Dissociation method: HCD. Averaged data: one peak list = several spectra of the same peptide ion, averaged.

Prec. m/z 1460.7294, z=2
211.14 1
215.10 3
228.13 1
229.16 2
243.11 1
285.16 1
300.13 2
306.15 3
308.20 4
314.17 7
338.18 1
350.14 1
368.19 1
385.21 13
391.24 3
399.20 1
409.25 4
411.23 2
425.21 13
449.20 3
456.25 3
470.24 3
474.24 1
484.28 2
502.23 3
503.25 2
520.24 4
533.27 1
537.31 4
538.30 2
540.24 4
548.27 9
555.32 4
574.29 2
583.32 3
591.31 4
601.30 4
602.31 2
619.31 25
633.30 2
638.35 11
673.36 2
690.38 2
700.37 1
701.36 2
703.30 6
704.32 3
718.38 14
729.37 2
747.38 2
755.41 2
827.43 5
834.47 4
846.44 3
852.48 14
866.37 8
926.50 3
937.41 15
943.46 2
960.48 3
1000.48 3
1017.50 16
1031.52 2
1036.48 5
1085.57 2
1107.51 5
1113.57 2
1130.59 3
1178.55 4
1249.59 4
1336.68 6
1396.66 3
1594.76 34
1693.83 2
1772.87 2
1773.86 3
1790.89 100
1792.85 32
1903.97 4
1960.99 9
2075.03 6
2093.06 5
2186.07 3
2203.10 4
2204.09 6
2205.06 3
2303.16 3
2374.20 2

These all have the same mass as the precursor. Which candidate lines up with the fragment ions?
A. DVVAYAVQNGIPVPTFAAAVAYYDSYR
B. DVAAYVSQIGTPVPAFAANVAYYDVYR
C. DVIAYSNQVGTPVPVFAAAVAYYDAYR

A = DVVAYAVQNGIPVPTFAAAVAYYDSYR. Matched b and y ions stand at 28 for A, 4 for B and 3 for C.

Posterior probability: 0.99
Ions assigned:
  211.14 internal IP
  215.10 b2
  228.13 internal VQ
  243.11 internal QN
  285.16 internal NGI
  300.13 internal QNG
  306.15 internal AYA
  314.17 b3
  338.18 y2
  385.21 b4
  399.20 internal VQNG
  425.21 y3
  540.24 y4
  548.27 b5
  591.31 a6
  601.30 b6-H2O
  602.31 b6-H2O M+1
  619.31 b6
  690.38 a7
  700.37 b7-H2O
  703.30 y5
  718.38 b7
  846.44 b8
  866.37 y6
  937.41 y7
  943.46 b9-NH3
  960.48 b9
  1000.48 b10-NH3
  1017.50 b10
  1036.48 y8
  1107.51 y9
  1113.57 b11-NH3
  1130.59 b11
  1178.55 y10
  1249.59 y11
  1396.66 y12
  1594.76 y14
  1693.83 y15
  1772.87 y16-H2O
  1773.86 y16-NH3
  1790.89 y16
  1903.97 y17
  1960.99 y18
  2075.03 y19
  2186.07 y20-NH3
  2203.10 y20
  2204.09 y20 M+1
  2205.06 y20 M+2